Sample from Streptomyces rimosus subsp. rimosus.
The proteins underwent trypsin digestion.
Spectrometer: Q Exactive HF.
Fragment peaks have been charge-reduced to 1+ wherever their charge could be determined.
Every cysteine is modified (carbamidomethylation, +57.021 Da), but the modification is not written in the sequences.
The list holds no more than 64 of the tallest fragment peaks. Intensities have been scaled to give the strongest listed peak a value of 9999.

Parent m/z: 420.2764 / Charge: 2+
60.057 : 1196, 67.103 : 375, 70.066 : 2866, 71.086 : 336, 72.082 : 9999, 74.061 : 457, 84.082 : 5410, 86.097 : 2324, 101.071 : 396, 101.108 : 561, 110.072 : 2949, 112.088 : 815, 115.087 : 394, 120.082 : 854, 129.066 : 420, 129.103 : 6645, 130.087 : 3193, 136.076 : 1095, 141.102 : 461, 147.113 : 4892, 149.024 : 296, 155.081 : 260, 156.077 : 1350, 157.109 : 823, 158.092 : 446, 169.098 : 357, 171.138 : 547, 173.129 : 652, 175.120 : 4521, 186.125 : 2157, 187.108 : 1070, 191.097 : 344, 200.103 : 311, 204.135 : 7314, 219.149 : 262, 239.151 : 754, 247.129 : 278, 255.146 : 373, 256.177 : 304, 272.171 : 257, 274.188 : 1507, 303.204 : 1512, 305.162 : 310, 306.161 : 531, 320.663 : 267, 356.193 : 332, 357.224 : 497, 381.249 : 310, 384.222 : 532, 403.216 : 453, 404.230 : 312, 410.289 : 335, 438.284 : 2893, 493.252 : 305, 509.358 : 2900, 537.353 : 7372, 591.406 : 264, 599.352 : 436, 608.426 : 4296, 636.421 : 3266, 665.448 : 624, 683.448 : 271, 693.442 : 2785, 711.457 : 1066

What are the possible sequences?
#1 RPALVVGK	99%

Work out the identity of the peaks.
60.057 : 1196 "n/a", 67.103 : 375 "n/a", 70.066 : 2866 "P immonium", 71.086 : 336 "n/a", 72.082 : 9999 "V immonium", 74.061 : 457 "n/a", 84.082 : 5410 "K-NH3 immonium", 86.097 : 2324 "L/I immonium", 101.071 : 396 "n/a", 101.108 : 561 "K immonium", 110.072 : 2949 "n/a", 112.088 : 815 "R-NH3 immonium", 115.087 : 394 "n/a", 120.082 : 854 "n/a", 129.066 : 420 "n/a", 129.103 : 6645 "y1-H2O", 130.087 : 3193 "y1-NH3", 136.076 : 1095 "n/a", 141.102 : 461 "internal PA-CO", 147.113 : 4892 "y1", 149.024 : 296 "n/a", 155.081 : 260 "n/a", 156.077 : 1350 "n/a", 157.109 : 823 "n/a", 158.092 : 446 "n/a", 169.098 : 357 "internal PA", 171.138 : 547 "n/a", 173.129 : 652 "n/a", 175.120 : 4521 "n/a", 186.125 : 2157 "y2-H2O", 187.108 : 1070 "y2-NH3", 191.097 : 344 "n/a", 200.103 : 311 "n/a", 204.135 : 7314 "y2", 219.149 : 262 "n/a", 239.151 : 754 "n/a", 247.129 : 278 "n/a", 255.146 : 373 "n/a", 256.177 : 304 "n/a", 272.171 : 257 "n/a", 274.188 : 1507 "n/a", 303.204 : 1512 "y3", 305.162 : 310 "n/a", 306.161 : 531 "n/a", 320.663 : 267 "n/a", 356.193 : 332 "n/a", 357.224 : 497 "n/a", 381.249 : 310 "internal PALV", 384.222 : 532 "n/a", 403.216 : 453 "n/a", 404.230 : 312 "n/a", 410.289 : 335 "a4", 438.284 : 2893 "b4", 493.252 : 305 "n/a", 509.358 : 2900 "a5", 537.353 : 7372 "b5", 591.406 : 264 "n/a", 599.352 : 436 "n/a", 608.426 : 4296 "a6", 636.421 : 3266 "b6", 665.448 : 624 "a7", 683.448 : 271 "y7", 693.442 : 2785 "b7", 711.457 : 1066 "n/a"

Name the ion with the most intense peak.
m/z 72.082 = V immonium; the immonium ion of valine.

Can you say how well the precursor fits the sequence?
Taking 420.2767 as the calculated m/z, the error equals -0.7 ppm.

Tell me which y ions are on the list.
y1, y2, y3 and y7.